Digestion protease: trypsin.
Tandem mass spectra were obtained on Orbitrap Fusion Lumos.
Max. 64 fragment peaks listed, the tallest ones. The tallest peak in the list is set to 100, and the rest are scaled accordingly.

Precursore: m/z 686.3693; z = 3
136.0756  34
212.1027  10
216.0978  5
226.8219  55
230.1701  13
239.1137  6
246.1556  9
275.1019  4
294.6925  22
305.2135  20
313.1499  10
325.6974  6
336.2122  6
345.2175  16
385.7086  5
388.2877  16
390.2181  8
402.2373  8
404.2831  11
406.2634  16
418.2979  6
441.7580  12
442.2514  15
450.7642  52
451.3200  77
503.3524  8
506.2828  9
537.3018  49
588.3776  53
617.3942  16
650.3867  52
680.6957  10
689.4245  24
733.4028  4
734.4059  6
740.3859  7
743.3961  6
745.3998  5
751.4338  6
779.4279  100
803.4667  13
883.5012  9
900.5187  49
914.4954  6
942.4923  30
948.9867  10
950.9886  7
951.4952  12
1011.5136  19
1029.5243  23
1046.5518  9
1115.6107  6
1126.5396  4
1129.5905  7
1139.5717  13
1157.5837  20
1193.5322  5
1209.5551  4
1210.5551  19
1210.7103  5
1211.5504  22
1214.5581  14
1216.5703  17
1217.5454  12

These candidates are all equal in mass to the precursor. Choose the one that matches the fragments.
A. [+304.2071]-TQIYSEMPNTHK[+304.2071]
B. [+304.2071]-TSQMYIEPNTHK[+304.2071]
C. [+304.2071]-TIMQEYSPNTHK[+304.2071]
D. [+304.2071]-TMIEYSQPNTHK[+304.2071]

Option: D; peptide: [+304.2071]-TMIEYSQPNTHK[+304.2071]. b and y ions matched in the spectrum: 11 for A, 11 for B, 12 for C and 17 for D.

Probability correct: 0.99
Assigned peaks:
m/z 136.0756: immonium Y
m/z 212.1027: internal PN
m/z 216.0978: internal SQ
m/z 239.1137: internal TH
m/z 294.6925: y2 2+
m/z 305.2135: intact tag
m/z 313.1499: internal SQP
m/z 336.2122: y3-H2O 2+
m/z 345.2175: y3 2+
m/z 402.2373: y4 2+
m/z 406.2634: b1
m/z 441.7580: y5-H2O 2+
m/z 442.2514: y5-NH3 2+
m/z 450.7642: y5 2+
m/z 451.3200: y1
m/z 506.2828: y6-NH3 2+
m/z 537.3018: b2
m/z 588.3776: y2
m/z 650.3867: b3
m/z 680.6957: precursor-NH3 3+
m/z 689.4245: y3
m/z 751.4338: a4
m/z 779.4279: b4
m/z 803.4667: y4
m/z 883.5012: y5-NH3
m/z 900.5187: y5
m/z 914.4954: a5
m/z 942.4923: b5
m/z 1011.5136: b6-H2O
m/z 1029.5243: b6
m/z 1115.6107: y7
m/z 1129.5905: a7
m/z 1139.5717: b7-H2O
m/z 1157.5837: b7